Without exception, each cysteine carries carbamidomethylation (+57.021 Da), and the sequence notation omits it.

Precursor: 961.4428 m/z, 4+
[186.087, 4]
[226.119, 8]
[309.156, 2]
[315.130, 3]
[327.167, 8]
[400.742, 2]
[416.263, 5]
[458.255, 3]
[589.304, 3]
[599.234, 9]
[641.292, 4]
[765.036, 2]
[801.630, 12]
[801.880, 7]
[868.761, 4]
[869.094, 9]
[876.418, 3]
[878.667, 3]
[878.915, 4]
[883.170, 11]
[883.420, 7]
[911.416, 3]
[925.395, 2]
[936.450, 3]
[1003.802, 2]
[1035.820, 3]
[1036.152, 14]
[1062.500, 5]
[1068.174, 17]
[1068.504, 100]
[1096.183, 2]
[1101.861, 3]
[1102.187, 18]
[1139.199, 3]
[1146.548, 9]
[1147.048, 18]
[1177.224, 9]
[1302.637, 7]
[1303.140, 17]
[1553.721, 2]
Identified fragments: y20(2+) M+1 1147.048, y23(2+) M+1 1303.140, y29(3+) 1068.174, y20(2+) 1146.548, y23(3+) M+1 869.094, internal PPSDSD 599.234, internal PQT 327.167, y23(2+) 1302.637, y3 416.263, b6 641.292, b2 186.087, y23(3+) 868.761, y28(3+) 1035.820, y9(2+) 589.304, y30(3+) 1101.861, y7(2+) 458.255, y15(2+) 876.418, b3 315.130, y6(2+) 400.742, internal PQT-H2O 309.156
Matches:
1. ANEPQTPPSDSDPSKPNSEITATGEDFDDRIDQLR 90%
Elemental formula: C159H248N46O65
Monoisotopic mass: 3841.7515 Da
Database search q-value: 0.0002
Protein: Uncharacterized protein (KIW84_066423, A0A9D5AB61)
Neutral mass: 3841.742 Da
Order not fixed by the main ion series: A1-N2, P4-Q5, P8-D12, P13-K15, P16-I20, T21-D26, F27-D28, R30-D32, Q33-R35

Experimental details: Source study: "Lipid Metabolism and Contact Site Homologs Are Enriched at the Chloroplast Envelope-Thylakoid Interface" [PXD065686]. Species: Lathyrus oleraceus. Sample details: material: chloroplast membrane fraction; extract: sucrose gradient membrane fraction, in-gel tryptic digest. The protein sample was treated with trypsin for digestion. Instrument: Orbitrap Eclipse.